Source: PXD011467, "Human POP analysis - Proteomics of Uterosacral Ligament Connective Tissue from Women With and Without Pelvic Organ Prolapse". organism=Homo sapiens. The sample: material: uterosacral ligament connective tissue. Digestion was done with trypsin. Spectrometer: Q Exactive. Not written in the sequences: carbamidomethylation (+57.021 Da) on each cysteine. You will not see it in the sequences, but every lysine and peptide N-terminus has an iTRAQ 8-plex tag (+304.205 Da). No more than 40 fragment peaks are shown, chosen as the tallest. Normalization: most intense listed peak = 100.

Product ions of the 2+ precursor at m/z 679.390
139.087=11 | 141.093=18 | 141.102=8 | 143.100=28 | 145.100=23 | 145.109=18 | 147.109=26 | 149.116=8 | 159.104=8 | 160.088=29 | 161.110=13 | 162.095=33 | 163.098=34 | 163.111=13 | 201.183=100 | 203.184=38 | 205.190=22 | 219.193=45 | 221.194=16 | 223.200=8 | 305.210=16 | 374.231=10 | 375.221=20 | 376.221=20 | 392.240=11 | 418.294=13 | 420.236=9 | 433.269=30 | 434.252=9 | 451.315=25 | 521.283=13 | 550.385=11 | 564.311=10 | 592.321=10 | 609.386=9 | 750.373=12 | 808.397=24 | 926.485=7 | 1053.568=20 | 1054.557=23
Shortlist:
  SEATDVK 0.90
Modifications: only the fixed ones
Elemental formula: C44[13C]14H100N14[15N]2O20
Backbone bonds with an ion: 5 of 6
Organism: Homo sapiens
Precursor neutral mass: 1356.765 Da
Order not shown by the fragments: T4-D5
Explained peaks:
305.210 → tag ion
375.221 → y4-NH3++
392.240 → b1+
451.315 → y1+
521.283 → b2+
550.385 → y2+
592.321 → b3+
808.397 → b5+